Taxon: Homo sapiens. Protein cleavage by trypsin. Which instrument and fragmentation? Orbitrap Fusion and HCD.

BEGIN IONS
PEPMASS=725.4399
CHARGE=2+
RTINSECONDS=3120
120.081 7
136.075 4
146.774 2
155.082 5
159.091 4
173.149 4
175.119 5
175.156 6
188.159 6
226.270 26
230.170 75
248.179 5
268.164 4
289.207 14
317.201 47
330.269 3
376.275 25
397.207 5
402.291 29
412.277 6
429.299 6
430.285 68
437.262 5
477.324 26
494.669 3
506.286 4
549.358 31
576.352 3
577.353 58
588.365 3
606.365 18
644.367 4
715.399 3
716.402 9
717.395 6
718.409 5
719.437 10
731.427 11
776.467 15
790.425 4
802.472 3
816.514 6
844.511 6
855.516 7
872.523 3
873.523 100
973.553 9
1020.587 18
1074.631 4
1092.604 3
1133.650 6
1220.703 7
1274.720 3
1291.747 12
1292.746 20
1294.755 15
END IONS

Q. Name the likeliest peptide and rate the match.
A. [TMT6plex]-SLFPGLETK[TMT6plex], 99%

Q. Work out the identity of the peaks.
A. Imm-F (120.081), internal-PG (155.082), tag ion (230.170), internal-PGL (268.164), a1 (289.207), b1 (317.201), y1 (376.275), internal-PGLE (397.207), a2 (402.291), b2-H2O (412.277), b2 (430.285), y6^2+ (437.262), y2 (477.324), a3 (549.358), b3 (577.353), y3 (606.365), b5 (731.427), y5 (776.467), a6 (816.514), b6 (844.511), y6-H2O (855.516), y6 (873.523), b7 (973.553), y7 (1020.587)

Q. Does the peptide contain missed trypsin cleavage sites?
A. The peptide contains none.